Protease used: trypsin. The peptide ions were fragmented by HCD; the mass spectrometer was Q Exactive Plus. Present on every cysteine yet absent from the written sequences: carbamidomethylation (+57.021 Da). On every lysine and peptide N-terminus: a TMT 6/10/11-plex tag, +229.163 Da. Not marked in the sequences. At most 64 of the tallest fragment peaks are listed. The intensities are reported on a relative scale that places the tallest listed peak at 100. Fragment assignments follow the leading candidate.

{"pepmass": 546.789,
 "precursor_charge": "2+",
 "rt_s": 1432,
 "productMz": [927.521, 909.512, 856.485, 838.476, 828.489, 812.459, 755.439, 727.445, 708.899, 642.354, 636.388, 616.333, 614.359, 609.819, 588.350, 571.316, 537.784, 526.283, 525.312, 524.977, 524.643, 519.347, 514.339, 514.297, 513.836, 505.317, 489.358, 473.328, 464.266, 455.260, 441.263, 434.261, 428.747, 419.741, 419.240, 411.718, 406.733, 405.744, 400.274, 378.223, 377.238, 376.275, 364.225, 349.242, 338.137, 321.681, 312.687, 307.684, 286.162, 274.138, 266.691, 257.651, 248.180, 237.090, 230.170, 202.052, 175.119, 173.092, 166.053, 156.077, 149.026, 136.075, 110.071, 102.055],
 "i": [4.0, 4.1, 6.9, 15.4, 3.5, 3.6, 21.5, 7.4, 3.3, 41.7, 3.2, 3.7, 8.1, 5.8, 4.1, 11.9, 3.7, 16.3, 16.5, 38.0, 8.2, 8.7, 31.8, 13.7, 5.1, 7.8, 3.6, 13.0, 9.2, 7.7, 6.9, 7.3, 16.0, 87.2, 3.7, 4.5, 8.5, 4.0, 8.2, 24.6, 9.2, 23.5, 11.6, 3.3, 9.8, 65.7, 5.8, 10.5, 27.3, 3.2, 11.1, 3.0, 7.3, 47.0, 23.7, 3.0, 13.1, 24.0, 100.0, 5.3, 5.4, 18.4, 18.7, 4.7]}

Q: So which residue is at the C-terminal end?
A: Residue: methionine (M).

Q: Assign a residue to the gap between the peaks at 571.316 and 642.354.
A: With a residue mass of 71.037, alanine (A) matches the gap of 71.038.

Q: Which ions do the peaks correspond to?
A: y1 at 166.053, y2 at 237.090, y3 at 338.137, b1 at 377.238, b2 at 514.297, b3 at 571.316, b4 at 642.354, b4^2 at 321.681, b5 at 755.439, b5^2 at 378.223, b6 at 856.485, b6^2 at 428.747, b7 at 927.521, b7^2 at 464.266, y1-64 at 102.055, y2-64 at 173.092, y3-64 at 274.138, b6-18 at 838.476, b6-18^2 at 419.741, b7-18 at 909.512, b7-18^2 at 455.260, a1 at 349.242, a4 at 614.359, a5 at 727.445, a6 at 828.489, prec-18^2 at 537.784, imm. H at 110.071, whole tag at 230.170

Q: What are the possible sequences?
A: FHGALTAM[Oxidation]
Confidence in the match: high, 99%

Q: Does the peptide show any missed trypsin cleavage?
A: Missed sites: 0.

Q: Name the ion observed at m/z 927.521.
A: m/z 927.521 is labelled b7, which refers to the first 7 residues (FHGALTA), charge 1+.

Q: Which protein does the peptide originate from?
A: 4-hydroxy-tetrahydrodipicolinate synthase (dapA, A0A6P1ZDE2), residues 3 to 10.

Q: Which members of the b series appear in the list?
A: b1, b2, b3, b4, b5, b6 and b7.